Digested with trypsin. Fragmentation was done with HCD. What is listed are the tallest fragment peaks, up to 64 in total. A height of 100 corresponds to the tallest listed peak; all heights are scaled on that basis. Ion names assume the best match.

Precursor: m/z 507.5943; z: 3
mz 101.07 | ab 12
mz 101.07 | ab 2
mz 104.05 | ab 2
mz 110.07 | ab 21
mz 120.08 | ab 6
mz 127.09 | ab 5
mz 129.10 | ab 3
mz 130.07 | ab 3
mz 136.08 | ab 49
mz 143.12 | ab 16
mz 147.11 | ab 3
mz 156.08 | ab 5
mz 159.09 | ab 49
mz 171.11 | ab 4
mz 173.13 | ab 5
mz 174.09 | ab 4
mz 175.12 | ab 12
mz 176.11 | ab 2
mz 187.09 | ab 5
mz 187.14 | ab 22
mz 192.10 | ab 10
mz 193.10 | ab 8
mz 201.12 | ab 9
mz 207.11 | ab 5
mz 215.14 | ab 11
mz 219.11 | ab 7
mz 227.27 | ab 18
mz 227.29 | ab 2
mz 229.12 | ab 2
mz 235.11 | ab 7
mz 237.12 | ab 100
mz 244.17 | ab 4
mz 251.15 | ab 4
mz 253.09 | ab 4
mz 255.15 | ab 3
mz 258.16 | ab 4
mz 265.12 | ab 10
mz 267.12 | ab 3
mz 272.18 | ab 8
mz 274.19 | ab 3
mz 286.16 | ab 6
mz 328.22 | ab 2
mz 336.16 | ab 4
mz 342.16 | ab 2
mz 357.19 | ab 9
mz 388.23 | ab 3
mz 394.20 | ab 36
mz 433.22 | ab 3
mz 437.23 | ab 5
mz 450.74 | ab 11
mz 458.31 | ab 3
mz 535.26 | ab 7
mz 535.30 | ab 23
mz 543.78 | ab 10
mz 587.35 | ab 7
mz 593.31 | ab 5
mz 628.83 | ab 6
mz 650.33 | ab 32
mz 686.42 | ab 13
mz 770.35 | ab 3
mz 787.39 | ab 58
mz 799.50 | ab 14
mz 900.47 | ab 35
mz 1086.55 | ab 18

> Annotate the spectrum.
175.12  y1
274.19  y2
388.23  y3
535.30  y4
650.33  y5
787.39  y6
394.20  y6²⁺
900.47  y7
450.74  y7²⁺
1086.55  y8
543.78  y8²⁺
593.31  y9²⁺
628.83  y10²⁺
265.12  b2
336.16  b3
770.35  y6-NH3
535.26  y8-NH3²⁺
237.12  a2
143.12  int AV-CO
171.11  int AV
207.11  int YA-CO
235.11  int YA
251.15  int LH
253.09  int HD
258.16  int VW-CO
286.16  int VW
357.19  int AVW
437.23  int WLH
110.07  H immonium
120.08  F immonium
136.08  Y immonium
159.09  W immonium

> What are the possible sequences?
{"TYAVWLHDFNVR": "99%"}

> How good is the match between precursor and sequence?
Expected m/z 507.5930; deviation +2.5 ppm.

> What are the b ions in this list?
b2 and b3.